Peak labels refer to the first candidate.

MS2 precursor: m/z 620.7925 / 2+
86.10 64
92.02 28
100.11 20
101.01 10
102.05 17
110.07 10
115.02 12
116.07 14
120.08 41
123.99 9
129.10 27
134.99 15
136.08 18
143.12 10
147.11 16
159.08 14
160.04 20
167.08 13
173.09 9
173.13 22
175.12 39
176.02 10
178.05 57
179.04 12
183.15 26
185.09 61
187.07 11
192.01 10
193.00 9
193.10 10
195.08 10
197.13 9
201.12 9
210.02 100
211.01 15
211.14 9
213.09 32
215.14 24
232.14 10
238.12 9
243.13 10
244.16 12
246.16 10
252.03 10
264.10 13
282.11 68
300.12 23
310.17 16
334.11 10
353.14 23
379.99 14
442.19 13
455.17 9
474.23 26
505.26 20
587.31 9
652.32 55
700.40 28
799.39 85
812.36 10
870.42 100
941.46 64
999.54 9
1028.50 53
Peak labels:
175.12	y1
246.16	y2
505.26	y4
652.32	y5
799.39	y6
870.42	y7
941.46	y8
1028.50	y9
213.09	b2
300.12	b3
442.19	b5
195.08	b2-H2O
282.11	b3-H2O
353.14	b4-H2O
185.09	a2
159.08	int(SA)
455.17	int(FFC(+57.02))
120.08	imm(F)
Top hit: N(+0.98)PSAAFFC(+57.02)VAR
P(correct): 98%
Runners-up: none close
Elemental formula: C55H81N15O16S; Monoisotopic mass: 1239.5706 Da; Error: -0.2 ppm; Intensity explained: 46%; Bonds covered: 8 of 10; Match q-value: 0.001; Protein: Gamma-glutamylcyclotransferase (GGCT, O75223); Observed mass: 1239.570 Da

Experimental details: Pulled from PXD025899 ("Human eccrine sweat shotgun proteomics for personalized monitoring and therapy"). In terms of species, the sample is from Homo sapiens. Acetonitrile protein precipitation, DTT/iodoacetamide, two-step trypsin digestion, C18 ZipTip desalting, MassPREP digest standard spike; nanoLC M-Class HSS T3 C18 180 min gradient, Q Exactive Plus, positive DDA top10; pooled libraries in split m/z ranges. Recorded for this sample: material: eccrine sweat; clinical group: healthy. Proteins were subjected to digestion with trypsin. Instrument for these spectra: Q Exactive Plus. Note that fragments of known charge are reported as if singly charged.